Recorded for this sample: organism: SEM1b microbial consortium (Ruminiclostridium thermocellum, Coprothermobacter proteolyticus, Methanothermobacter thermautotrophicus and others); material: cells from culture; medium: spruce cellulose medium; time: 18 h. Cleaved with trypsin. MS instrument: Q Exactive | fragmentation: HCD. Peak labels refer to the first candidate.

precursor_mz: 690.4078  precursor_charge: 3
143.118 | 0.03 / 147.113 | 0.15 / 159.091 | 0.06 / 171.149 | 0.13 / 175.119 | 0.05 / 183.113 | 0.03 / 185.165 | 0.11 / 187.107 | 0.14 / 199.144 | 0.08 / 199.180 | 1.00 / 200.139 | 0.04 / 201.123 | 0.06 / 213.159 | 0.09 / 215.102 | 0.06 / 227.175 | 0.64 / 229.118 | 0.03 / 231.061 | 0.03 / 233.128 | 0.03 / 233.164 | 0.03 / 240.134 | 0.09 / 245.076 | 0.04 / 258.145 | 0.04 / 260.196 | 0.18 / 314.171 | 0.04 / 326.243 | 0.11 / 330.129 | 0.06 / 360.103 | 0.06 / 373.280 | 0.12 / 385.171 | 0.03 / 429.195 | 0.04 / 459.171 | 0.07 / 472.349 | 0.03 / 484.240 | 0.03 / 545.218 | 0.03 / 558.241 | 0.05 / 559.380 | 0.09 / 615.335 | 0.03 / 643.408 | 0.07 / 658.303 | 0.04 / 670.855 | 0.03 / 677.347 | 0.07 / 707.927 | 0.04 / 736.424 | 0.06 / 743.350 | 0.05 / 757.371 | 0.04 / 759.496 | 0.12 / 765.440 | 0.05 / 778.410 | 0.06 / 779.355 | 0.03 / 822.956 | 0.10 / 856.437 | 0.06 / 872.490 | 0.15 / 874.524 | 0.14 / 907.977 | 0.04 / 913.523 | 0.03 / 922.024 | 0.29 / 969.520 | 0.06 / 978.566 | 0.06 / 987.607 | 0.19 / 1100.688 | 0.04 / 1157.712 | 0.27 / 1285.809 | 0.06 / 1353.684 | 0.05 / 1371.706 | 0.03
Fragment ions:
199.180  a2
227.175  b2
922.024  y17++
1157.712  y11
987.607  y9
260.196  y2
147.113  y1
872.490  y16++
187.107  internal SV
874.524  y8
171.149  internal VV-CO
373.280  y3
759.496  y7
185.165  internal IV-CO
326.243  b3
822.956  y15++
559.380  y5
240.134  internal EK-H2O
213.159  internal IV
199.144  internal VV
643.408  y12++
459.171  internal VDDE
215.102  internal VD
969.520  b9
1285.809  y12
360.103  internal DDE
978.566  y18++
201.123  internal SL
330.129  internal VDD
765.440  y14++
1100.688  y10
707.927  y13++
258.145  internal EK
245.076  internal DE
429.195  internal VVDD
314.171  internal VVD
472.349  y4
229.118  internal LD
231.061  internal DD
183.113  internal SL-H2O
Likeliest peptide: IIVVDDEKGILDSLSVIIK
Assignment confidence: confident, 99%
Modified residues: none; Calculated mass: 2068.2031 Da; Intensity explained: 84%; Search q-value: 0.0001; Protein: Stage 0 sporulation protein A homolog (Cthe_1378, A3DF81); Measured neutral mass: 2068.202 Da; Stretches of unproven order: S13-L14